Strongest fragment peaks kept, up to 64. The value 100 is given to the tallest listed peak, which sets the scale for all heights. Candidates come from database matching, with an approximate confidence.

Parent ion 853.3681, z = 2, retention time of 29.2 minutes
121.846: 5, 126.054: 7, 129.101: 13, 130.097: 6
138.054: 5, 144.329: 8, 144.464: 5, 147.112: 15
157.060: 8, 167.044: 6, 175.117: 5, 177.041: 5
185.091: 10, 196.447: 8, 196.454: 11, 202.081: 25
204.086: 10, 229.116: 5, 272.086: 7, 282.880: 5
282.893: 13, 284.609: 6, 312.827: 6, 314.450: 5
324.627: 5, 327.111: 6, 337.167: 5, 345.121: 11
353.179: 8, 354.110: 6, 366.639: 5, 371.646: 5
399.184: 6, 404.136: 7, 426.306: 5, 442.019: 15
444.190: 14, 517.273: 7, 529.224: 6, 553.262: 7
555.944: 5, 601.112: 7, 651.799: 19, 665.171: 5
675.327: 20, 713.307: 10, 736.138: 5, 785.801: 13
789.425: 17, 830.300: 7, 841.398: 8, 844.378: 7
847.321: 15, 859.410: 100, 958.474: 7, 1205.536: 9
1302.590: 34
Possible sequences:
#1 SNSDPSC[Carbamidomethyl]VPSPTGSADK - 90%
Modifications: carbamidomethylation on C7; Monoisotopic mass: 1704.7261 Da; Matched intensity: 55%; Cleavages seen: 7 of 16; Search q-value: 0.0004; From protein: Circularly permutated Ras protein 1-like (LOC115570700, A0A671W6B8); Taxon: Sparus aurata; Order taken from the database: S1-N2, S3-D4, S6-C7, P9-S10, P11-D16
What each peak is: 129.10 -> y1-H2O; 147.11 -> y1; 185.09 -> internal PS; 202.08 -> b2; 272.09 -> b3-NH3; 327.11 -> internal PSC[Carbamidomethyl]-H2O; 345.12 -> internal PSC[Carbamidomethyl]; 404.14 -> b4; 444.19 -> internal PSC[Carbamidomethyl]V; 529.22 -> internal PTGSAD; 651.80 -> y13^2+; 675.33 -> y7; 830.30 -> b8-NH3; 841.40 -> y9-H2O; 847.32 -> b8; 859.41 -> y9; 958.47 -> y10; 1205.54 -> y12; 1302.59 -> y13

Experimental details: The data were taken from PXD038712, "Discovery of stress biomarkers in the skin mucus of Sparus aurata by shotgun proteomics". The sample material stems from Sparus aurata. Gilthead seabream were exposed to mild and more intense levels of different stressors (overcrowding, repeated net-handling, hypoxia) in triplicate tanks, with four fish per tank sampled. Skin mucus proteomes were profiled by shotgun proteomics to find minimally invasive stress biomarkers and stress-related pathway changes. Protein digestion was performed with trypsin. Acquisition was done on Q Exactive.